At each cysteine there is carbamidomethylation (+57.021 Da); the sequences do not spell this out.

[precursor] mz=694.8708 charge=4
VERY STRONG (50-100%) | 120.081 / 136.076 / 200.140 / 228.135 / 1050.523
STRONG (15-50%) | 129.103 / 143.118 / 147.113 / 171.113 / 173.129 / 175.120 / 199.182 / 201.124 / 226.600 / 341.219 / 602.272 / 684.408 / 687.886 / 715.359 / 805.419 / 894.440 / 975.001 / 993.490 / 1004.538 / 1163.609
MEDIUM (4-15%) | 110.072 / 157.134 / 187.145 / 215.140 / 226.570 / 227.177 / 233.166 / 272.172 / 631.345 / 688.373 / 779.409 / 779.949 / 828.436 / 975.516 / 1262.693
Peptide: RVDACLLTDSSALLSGIVTDKDVATR
Chance of being right: 0.90
Modifications: only the fixed ones; Formula: C116H202N34O42S; Residues the ladder does not order: R1-C5, T8-S11, A12-L13, S15-I17, V18-T25
Peak identities:
m/z 120.081: b2-NH3++
m/z 175.120: y1
m/z 602.272: b5
m/z 631.345: y12++
m/z 687.886: y13++
m/z 715.359: b6
m/z 779.949: y15++
m/z 828.436: b7
m/z 1004.538: y9

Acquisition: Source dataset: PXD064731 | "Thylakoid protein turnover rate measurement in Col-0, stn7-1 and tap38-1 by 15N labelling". Taxonomy: Arabidopsis thaliana. Sample conditions: strain: Col-0; genotype: wild type; treatment: 15N metabolic labelling. The digest was prepared with trypsin. The spectra come from Orbitrap Exploris 240, and fragmentation was by HCD.